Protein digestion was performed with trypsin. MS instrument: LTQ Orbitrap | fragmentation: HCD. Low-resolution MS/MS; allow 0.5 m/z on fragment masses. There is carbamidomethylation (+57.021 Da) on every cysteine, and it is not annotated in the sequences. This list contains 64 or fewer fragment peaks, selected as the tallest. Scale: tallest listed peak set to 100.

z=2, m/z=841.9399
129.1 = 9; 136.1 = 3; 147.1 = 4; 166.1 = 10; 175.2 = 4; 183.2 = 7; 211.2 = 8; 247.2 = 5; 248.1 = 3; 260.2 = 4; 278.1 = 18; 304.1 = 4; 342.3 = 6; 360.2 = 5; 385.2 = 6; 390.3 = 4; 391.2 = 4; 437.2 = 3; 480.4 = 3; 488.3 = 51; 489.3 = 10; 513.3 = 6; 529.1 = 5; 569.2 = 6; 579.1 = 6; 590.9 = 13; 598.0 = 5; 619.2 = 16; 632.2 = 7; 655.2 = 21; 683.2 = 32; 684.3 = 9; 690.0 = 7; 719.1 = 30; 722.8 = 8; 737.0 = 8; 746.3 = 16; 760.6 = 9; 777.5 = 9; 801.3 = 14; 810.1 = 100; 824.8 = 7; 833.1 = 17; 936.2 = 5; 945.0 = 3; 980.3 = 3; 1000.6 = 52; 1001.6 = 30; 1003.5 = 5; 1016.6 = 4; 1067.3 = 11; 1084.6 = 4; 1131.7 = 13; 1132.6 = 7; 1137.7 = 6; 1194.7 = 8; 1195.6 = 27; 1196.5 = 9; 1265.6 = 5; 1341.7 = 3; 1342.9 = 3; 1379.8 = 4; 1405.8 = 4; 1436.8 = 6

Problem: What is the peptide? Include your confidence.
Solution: VM(ox)GNAGHPSSLKPIMK, probability 0.99

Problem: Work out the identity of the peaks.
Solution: y9 at 1000.6, y4 at 488.3, b7 at 683.2, y9 13C at 1001.6, y14++ at 719.1, b12 at 1195.6, a7 at 655.2, y2 at 278.1, prec-H2O++ at 833.1, b11 at 1067.3, y1-H2O at 129.1, b7 13C at 684.3, b12 13C at 1196.5, y11 at 1194.7, y14 at 1436.8, y10 at 1137.7, b2 at 247.2, b6-NH3 at 529.1, y12 at 1265.6, y2-H2O at 260.2, y1 at 147.1, y3 at 391.2, b3 at 304.1, b14 at 1405.8, y13 at 1379.8

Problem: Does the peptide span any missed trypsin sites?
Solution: Zero.

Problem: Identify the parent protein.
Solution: Vitellogenin 6 precursor (vtg6, A0A8M1NG90), residues 494 to 509; the same sequence is also encoded elsewhere (other genes: 5).